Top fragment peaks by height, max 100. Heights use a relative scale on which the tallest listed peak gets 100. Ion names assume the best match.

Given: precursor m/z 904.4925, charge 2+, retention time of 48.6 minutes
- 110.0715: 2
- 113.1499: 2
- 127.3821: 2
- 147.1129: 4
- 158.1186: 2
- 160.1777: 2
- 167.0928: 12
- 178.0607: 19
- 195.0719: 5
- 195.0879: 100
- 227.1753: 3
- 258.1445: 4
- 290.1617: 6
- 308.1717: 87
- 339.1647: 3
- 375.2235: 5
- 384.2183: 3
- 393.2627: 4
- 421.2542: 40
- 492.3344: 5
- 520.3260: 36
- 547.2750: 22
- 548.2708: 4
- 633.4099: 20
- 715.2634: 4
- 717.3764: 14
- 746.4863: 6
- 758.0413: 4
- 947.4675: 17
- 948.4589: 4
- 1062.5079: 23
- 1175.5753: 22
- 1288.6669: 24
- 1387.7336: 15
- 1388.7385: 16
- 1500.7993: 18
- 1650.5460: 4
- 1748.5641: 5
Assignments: {"110.0715": "H immonium", "147.1129": "y1", "167.0928": "a2", "195.0879": "b2", "227.1753": "int IL", "258.1445": "y2-18", "290.1617": "b3-18", "308.1717": "b3", "375.2235": "y3", "393.2627": "a4", "421.2542": "b4", "520.3260": "b5", "547.2750": "y5", "633.4099": "b6", "717.3764": "y7", "746.4863": "b7", "947.4675": "y9", "1062.5079": "y10", "1175.5753": "y11", "1288.6669": "y12", "1387.7336": "y13", "1388.7385": "y13 isotope", "1500.7993": "y14"}
Best hit: GHILVLLDTEGLGDVEK (prob. 0.99)
PTMs: none
Theoretical neutral mass: 1806.9727 Da
Precursor error: -1.3 ppm

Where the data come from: The material is from Homo sapiens. Which fragmentation method? HCD.